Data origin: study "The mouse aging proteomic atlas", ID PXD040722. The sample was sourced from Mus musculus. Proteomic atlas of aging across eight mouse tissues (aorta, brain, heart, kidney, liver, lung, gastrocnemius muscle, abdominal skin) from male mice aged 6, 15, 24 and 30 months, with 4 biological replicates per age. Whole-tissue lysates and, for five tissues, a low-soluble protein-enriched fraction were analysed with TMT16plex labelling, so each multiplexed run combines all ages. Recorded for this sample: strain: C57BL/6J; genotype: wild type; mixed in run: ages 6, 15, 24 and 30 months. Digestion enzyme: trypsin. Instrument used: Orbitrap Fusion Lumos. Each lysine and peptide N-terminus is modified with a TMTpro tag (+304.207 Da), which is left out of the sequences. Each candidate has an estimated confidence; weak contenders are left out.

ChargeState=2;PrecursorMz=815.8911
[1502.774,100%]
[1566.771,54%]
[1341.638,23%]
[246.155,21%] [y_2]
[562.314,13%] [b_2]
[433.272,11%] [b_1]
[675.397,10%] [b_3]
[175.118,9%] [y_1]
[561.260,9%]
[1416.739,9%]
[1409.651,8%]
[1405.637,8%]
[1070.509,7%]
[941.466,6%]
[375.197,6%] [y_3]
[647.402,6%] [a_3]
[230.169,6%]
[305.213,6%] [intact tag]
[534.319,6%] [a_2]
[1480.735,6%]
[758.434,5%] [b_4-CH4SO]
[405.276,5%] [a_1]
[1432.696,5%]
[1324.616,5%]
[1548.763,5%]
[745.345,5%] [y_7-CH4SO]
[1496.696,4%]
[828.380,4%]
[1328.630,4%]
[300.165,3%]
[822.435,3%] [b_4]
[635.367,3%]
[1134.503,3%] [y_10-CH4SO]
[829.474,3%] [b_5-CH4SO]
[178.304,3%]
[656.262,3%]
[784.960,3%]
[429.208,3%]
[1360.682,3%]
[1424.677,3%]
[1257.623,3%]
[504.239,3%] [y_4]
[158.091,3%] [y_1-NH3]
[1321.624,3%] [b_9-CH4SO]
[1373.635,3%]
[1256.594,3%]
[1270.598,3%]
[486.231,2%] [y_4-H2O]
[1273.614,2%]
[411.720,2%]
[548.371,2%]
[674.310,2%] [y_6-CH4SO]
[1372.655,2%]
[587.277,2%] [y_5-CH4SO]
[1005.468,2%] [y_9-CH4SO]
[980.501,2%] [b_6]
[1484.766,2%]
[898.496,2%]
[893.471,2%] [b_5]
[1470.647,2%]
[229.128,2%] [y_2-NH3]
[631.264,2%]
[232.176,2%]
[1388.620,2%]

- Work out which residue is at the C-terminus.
  Arginine [R].

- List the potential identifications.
  QELM(+15.99)ASM(+15.99)EEAR - almost certain

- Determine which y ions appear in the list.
  y1, y2, y3 and y4.

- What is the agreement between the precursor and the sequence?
  From the calculated m/z, 815.8904, an error of +0.8 ppm follows.

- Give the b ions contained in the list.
  b1, b2, b3, b4, b5 and b6.

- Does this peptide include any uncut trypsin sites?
  No.